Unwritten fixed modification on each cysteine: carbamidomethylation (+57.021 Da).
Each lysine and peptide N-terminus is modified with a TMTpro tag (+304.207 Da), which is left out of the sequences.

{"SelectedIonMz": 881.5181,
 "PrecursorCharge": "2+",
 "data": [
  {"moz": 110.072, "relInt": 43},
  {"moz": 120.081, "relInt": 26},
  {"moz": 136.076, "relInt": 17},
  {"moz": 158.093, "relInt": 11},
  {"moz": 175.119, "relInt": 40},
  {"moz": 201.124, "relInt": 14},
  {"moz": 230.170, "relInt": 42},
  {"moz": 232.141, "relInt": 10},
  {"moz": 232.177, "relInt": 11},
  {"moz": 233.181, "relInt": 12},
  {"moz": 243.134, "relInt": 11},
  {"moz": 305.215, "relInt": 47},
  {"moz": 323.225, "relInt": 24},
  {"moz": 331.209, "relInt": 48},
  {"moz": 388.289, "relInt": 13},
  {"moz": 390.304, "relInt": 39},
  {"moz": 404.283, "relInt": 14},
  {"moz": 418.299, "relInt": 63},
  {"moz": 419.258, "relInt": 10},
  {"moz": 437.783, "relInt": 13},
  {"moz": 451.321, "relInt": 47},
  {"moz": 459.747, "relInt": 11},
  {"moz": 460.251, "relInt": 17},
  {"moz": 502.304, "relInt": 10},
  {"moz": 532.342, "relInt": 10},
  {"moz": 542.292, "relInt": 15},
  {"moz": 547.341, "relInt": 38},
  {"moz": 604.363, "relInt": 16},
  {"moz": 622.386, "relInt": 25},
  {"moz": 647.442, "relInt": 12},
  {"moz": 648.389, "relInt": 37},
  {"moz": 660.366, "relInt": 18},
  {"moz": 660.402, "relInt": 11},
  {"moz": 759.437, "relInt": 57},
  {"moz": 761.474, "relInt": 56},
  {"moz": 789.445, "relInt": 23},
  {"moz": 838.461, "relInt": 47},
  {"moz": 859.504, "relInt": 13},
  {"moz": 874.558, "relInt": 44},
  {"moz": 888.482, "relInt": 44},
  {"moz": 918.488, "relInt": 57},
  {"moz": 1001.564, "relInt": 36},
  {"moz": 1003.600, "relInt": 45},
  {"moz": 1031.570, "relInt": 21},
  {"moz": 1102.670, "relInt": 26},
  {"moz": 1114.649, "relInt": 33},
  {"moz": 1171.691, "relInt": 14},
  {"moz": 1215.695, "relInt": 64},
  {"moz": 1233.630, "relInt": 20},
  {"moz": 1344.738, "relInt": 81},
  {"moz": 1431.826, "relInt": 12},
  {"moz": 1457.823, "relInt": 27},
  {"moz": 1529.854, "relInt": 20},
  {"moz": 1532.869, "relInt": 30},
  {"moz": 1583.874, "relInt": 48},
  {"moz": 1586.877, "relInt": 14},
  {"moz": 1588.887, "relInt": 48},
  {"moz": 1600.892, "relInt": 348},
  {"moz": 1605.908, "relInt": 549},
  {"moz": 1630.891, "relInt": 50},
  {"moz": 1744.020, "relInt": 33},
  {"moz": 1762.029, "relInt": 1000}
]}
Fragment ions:
- 158.09: y1-NH3
- 175.12: y1
- 232.14: y2
- 305.22: tag ion
- 331.21: y3
- 390.30: a1
- 418.30: b1
- 460.25: y4
- 547.34: b2
- 648.39: b3
- 660.37: y6
- 759.44: y7
- 761.47: b4
- 874.56: b5
- 888.48: y8
- 1001.56: y9
- 1003.60: b6
- 1102.67: b7
- 1114.65: y10
- 1171.69: b8-H2O
- 1215.70: y11
- 1344.74: y12
- 1431.83: b10
- 1762.03: prec
Best match: LETLIEVSIEVGR
Probability: 99%
Alternative assignments: nothing close
Precursor mass error: +0.4 ppm
Source protein: Protein ADP-ribosylarginine hydrolase-like protein 1 isoform X1 (ADPRHL1, A0A9F5MPV3)
Location: 149-161
Taxon: Python bivittatus
Residues the ladder does not order: S8-I9

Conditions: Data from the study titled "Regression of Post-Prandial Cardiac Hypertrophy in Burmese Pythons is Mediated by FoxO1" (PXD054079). This sample is of Python bivittatus origin. Digestion enzyme: trypsin. Note that the instrument was Q Exactive HF-X. Multiply charged fragments may be listed at their singly charged m/z, since the data were charge-deconvoluted.